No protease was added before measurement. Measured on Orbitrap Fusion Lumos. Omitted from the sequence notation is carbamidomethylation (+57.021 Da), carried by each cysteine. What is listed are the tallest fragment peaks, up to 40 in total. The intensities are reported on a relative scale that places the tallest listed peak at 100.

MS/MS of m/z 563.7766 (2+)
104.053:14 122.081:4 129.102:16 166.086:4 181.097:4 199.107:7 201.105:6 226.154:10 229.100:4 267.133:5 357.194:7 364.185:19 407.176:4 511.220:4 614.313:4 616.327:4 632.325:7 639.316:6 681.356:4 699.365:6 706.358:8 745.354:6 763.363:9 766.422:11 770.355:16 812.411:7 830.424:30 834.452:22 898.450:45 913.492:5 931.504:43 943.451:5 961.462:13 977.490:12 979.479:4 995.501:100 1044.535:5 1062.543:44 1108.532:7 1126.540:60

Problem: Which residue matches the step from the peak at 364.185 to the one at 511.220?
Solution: Gap 147.035: methionine (M) with oxidation, residue mass 147.035.

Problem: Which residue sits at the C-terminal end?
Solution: The residue is phenylalanine (F).

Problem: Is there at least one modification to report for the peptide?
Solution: Yes. Modification(s): oxidation on M6.

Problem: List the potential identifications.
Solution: {"MPKMKM(ox)PTF": "98%"}

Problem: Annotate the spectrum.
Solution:
ion	m/z
Imm-M	104.05
y1	166.09
int PT-H2O	181.10
int PT	199.11
a2	201.11
int PK	226.15
b2	229.10
y2	267.13
b3	357.19
y3	364.19
int MKM(ox)	407.18
y4	511.22
b5	616.33
int PKMKM(ox)	632.33
y5	639.32
b6-CH4SO	699.37
y6-CH4SO	706.36
b6-H2O	745.35
b6	763.36
y6	770.36
y7-CH4SO	834.45
y7	898.45
y8-CH4SO	931.50
b8-H2O	943.45
b8	961.46
y8-H2O	977.49
y8	995.50
precursor	1126.54

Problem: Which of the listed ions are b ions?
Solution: b2, b3, b5, b6 and b8.